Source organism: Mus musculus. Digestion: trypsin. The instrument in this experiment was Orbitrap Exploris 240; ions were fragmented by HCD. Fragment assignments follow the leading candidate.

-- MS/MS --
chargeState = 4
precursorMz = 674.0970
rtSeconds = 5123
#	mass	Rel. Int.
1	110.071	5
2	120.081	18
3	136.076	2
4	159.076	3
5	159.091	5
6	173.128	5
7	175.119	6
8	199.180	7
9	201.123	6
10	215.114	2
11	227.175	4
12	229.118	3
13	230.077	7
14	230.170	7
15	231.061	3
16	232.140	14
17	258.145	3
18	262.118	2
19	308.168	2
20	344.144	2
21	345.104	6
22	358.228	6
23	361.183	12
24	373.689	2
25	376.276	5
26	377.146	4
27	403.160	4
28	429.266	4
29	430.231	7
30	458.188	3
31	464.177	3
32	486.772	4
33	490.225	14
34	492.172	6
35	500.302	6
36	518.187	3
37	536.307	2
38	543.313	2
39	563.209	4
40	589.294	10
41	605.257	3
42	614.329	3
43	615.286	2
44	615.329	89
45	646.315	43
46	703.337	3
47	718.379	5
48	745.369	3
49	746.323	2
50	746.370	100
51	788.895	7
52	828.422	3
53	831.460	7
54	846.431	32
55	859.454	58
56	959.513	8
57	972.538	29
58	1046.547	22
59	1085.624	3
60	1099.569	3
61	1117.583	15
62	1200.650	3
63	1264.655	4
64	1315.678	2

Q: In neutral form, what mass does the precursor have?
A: 2692.359 Da [(m/z − 1.00728) × 4].

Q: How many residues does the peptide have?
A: The peptide is 23 residues long.

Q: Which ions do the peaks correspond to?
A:
120.081 Imm-F
159.076 int. AS
173.128 int. SI-CO
175.119 y1
199.180 int. IL-CO
201.123 int. SI
215.114 y2-NH3
227.175 int. IL
229.118 int. LD
230.077 int. DN
230.170 whole tag
231.061 int. DD
232.140 y2
258.145 int. VTG
262.118 int. NF
344.144 int. LDD
345.104 int. DDN
358.228 b1
361.183 y3
377.146 int. DNF
429.266 b2
458.188 int. LDDN
490.225 y4
492.172 int. DDNF
500.302 b3
589.294 y5
615.329 b4
646.315 y6
718.379 a5
746.370 b5
828.422 y8-H2O
831.460 a6
846.431 y8
859.454 b6
959.513 y9
972.538 b7
1046.547 y10
1085.624 b8
1099.569 y11-H2O
1117.583 y11
1200.650 b9
1264.655 y12
1315.678 b10

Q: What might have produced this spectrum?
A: [TMT6plex]-QAADMILLDDNFASIVTGVEEGR (99%)

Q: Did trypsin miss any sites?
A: Missed sites: 0.